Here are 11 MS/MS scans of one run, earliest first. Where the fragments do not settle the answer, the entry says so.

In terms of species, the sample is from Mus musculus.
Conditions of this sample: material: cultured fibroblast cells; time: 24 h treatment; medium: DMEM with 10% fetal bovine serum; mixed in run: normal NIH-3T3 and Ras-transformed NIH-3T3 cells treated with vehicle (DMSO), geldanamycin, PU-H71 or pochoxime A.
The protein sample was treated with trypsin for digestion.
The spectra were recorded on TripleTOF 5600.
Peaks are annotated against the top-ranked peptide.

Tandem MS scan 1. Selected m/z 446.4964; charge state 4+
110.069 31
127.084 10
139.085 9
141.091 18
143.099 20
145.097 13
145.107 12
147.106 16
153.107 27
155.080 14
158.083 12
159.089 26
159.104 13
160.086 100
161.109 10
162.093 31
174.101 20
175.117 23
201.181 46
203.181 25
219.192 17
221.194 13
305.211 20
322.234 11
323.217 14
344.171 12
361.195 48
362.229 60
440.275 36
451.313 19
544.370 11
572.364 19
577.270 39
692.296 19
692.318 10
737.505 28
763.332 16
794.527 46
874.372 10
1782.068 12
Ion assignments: 175.12 = y1+ | 361.20 = y2+ | 577.27 = y4+ | 692.30 = y5+ | 763.33 = y6+ | 737.51 = b1+ | 794.53 = b2+ | 344.17 = y2-NH3+ | 874.37 = y7-H2O+ | 159.09 = imm(W) | 305.21 = intact tag
Suggested sequence: (itraq8)-K(itraq8)GPEADSEWR
Estimated probability: 0.99
Other candidates: none found
Formula: C64[13C]14H123N21[15N]2O24
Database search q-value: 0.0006
Organism: Mus musculus
Order taken from the database: P3-E4, S7-E8

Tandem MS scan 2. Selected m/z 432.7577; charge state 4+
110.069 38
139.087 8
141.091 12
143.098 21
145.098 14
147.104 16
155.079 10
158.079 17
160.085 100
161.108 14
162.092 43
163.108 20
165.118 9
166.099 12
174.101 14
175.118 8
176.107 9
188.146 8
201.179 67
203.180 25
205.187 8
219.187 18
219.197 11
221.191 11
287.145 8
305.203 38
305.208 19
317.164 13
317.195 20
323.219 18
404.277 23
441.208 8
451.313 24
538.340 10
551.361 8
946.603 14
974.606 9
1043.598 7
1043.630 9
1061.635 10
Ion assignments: 451.31 = y1+ | 538.34 = y2+ | 404.28 = b1+ | 974.61 = b6+ | 1061.64 = b7+ | 1043.63 = b7-H2O+ | 946.60 = a6+ | 305.21 = intact tag
Suggested sequence: (itraq8)-VFRPGLSESK(itraq8)
Estimated probability: 0.90
Other candidates: none found
Formula: C64[13C]14H130N20[15N]2O21
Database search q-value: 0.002
Organism: Mus musculus
Order taken from the database: F2-L6

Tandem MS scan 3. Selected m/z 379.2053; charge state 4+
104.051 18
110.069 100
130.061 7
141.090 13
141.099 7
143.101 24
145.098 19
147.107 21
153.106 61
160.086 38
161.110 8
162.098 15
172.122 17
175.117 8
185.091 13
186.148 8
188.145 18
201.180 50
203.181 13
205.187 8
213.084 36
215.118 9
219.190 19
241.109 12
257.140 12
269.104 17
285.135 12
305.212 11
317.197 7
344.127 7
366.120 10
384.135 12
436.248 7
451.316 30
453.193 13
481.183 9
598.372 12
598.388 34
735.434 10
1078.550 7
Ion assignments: 451.32 = y1+ | 598.39 = y2+ | 735.43 = y3+ | 1078.55 = y6+ | 436.25 = b1+ | 481.18 = internal PDMH | 104.05 = imm(M) | 110.07 = imm(H)
Suggested sequence: (itraq8)-MPDMHFK(itraq8)
Estimated probability: 0.98
Other candidates: none found
Formula: C54[13C]14H108N16[15N]2O16S2
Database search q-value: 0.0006
Organism: Mus musculus
Order taken from the database: P2-M4

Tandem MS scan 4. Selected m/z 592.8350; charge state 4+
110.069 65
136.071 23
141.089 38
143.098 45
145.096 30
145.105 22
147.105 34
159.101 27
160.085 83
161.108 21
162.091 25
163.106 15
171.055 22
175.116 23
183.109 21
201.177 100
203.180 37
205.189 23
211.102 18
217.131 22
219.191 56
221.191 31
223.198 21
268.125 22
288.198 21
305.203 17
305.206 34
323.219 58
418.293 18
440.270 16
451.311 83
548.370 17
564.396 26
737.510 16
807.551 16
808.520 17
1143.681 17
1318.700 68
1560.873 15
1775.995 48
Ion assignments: 451.31 = y1+ | 564.40 = y2+ | 808.52 = y4+ | 737.51 = b1+ | 1318.70 = b6+
Suggested sequence: (itraq8)-K(itraq8)YSDTDIEPFLK(itraq8)
Estimated probability: 0.90
Other candidates: none found
Formula: C88[13C]21H174N23[15N]3O31
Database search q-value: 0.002
Organism: Mus musculus
Order taken from the database: Y2-D6, I7-E8, P9-F10

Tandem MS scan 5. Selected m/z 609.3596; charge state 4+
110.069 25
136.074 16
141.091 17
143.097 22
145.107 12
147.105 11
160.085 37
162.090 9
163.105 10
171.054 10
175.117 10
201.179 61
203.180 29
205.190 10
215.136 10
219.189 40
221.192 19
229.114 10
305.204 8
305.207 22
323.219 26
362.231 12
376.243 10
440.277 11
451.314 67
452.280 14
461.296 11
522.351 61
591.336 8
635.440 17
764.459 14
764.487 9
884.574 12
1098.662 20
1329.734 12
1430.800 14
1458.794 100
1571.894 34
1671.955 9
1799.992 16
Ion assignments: 451.31 = y1+ | 522.35 = y2+ | 635.44 = y3+ | 764.49 = y4+ | 452.28 = b1+ | 884.57 = b2+ | 1098.66 = b4+ | 1329.73 = b7+ | 1458.79 = b8+ | 1571.89 = b9+ | 1799.99 = b11+ | 1430.80 = a8+
Suggested sequence: (itraq8)-FK(itraq8)VDSSGEIVELAK(itraq8)
Estimated probability: 0.99
Other candidates: none found
Formula: C89[13C]21H184N25[15N]3O32
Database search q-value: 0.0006
Organism: Mus musculus
Order taken from the database: V3-D4, S5-G7

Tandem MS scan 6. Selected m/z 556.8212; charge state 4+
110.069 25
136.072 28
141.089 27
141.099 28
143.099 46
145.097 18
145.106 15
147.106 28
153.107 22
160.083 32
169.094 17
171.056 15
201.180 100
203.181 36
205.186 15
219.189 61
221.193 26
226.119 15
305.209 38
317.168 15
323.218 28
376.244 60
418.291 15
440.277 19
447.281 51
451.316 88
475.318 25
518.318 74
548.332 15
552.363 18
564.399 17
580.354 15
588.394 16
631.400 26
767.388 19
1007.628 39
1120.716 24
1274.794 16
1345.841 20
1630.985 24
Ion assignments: 451.32 = y1+ | 552.36 = y2+ | 376.24 = b1+ | 447.28 = b2+ | 518.32 = b3+ | 631.40 = b4+ | 136.07 = imm(Y) | 305.21 = intact tag
Suggested sequence: (itraq8)-AAALEAMK(itraq8)DYTK(itraq8)
Estimated probability: 0.99
Other candidates: none found
Formula: C78[13C]21H166N23[15N]3O28S
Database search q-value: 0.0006
Organism: Mus musculus
Order taken from the database: E5-Y10

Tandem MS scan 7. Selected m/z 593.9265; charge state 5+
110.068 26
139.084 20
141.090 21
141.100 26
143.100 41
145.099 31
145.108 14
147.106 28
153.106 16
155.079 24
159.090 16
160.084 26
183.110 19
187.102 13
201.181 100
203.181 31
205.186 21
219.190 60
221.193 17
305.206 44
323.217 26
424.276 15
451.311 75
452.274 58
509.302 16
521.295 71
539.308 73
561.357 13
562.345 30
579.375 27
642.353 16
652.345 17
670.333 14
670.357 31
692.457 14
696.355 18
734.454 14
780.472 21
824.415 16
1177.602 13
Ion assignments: 451.31 = y1+ | 579.38 = y2+ | 692.46 = y3+ | 452.27 = b1+ | 539.31 = b2+ | 670.36 = b3+ | 824.42 = b5+ | 561.36 = y2-H2O+ | 562.35 = y2-NH3+ | 521.30 = b2-H2O+ | 652.35 = b3-H2O+ | 424.28 = a1+ | 642.35 = a3+
Suggested sequence: (itraq8)-FSMPGFK(itraq8)GEGAEVDVNLQK(itraq8)
Estimated probability: 0.90
Other candidates: none found
Formula: C112[13C]21H213N32[15N]3O38S
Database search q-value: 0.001
Organism: Mus musculus
Order taken from the database: P4-G5, F6-N16

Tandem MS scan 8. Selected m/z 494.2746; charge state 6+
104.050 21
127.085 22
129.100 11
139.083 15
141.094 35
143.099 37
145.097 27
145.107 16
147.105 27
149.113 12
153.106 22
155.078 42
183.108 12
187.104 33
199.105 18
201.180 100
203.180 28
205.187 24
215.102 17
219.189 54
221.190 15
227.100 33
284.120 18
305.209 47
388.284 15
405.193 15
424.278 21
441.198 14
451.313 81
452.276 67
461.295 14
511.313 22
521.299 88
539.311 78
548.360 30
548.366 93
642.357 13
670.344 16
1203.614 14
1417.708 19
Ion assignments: 451.31 = y1+ | 548.37 = y2+ | 452.28 = b1+ | 539.31 = b2+ | 670.34 = b3+ | 521.30 = b2-H2O+ | 424.28 = a1+ | 511.31 = a2+ | 642.36 = a3+ | 284.12 = internal EGP | 104.05 = imm(M) | 305.21 = intact tag
Suggested sequence: (itraq8)-FSMPGFK(itraq8)GEGPEVDVNLPK(itraq8)
Estimated probability: 0.90
Other candidates: none found
Formula: C114[13C]21H214N31[15N]3O37S
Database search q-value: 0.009
Organism: Mus musculus
Order taken from the database: P4-L17

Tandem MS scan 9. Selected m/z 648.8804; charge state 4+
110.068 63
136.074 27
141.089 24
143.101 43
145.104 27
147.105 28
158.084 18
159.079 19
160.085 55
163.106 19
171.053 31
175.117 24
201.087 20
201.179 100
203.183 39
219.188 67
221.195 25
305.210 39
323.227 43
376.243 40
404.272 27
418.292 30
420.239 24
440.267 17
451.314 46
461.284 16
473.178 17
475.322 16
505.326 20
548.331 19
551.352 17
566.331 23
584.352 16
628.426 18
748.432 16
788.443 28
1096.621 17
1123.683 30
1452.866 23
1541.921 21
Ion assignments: 451.31 = y1+ | 566.33 = y2+ | 420.24 = y5++ | 376.24 = b1+ | 475.32 = b2+ | 1123.68 = b5+ | 1541.92 = b9+ | 548.33 = y2-H2O+ | 1452.87 = b8-H2O+ | 305.21 = intact tag
Suggested sequence: (itraq8)-AVTDK(itraq8)FLSAIVSSVDK(itraq8)
Estimated probability: 0.90
Other candidates: none found
Formula: C96[13C]21H198N27[15N]3O34
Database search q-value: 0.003
Organism: Mus musculus
Order taken from the database: T3-K5, F6-A9, I10-V11, S12-V14

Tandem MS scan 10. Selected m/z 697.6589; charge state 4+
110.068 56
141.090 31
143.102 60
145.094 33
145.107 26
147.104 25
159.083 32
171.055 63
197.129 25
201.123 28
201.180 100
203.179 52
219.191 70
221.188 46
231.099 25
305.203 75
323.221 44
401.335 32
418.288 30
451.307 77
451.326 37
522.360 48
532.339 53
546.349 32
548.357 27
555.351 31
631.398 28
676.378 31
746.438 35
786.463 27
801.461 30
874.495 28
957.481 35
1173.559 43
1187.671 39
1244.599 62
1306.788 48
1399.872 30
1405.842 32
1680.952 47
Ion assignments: 451.33 = y1+ | 522.36 = y2+ | 532.34 = b2+ | 631.40 = b3+ | 1306.79 = b6+ | 1405.84 = b7+ | 1680.95 = b9+
Suggested sequence: (itraq8)-NLVNK(itraq8)EVM(ox)QMLVELAK(itraq8)
Estimated probability: 0.60
Other candidates: (itraq8)-NLVNK(itraq8)EVMQM(ox)LVELAK(itraq8) 0.30
The doubt is over which residue is modified.

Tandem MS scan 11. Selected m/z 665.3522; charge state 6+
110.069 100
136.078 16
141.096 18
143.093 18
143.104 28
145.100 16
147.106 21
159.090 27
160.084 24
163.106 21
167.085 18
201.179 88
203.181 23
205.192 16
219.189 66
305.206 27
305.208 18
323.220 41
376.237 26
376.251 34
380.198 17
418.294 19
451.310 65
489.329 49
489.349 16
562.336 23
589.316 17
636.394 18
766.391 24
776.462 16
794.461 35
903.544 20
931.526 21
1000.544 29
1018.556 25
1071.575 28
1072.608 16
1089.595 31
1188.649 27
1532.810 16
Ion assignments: 451.31 = y1+ | 376.25 = b1+ | 489.33 = b2+ | 636.39 = b3+ | 794.46 = b5+ | 931.53 = b6+ | 1018.56 = b7+ | 1089.60 = b8+ | 1188.65 = b9+ | 766.39 = b12++ | 562.34 = y2-NH3+ | 776.46 = b5-H2O+ | 1000.54 = b7-H2O+ | 1071.58 = b8-H2O+ | 110.07 = imm(H) | 159.09 = imm(W) | 305.21 = intact tag
Suggested sequence: (itraq8)-AIFTGHSAVVEDVAWHLLHESLFGSVADDQK(itraq8)
Estimated probability: 0.90
Other candidates: none found
Formula: C167[13C]14H276N46[15N]2O53
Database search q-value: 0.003
Organism: Mus musculus
Order taken from the database: T4-G5, V10-D12, V13-Q30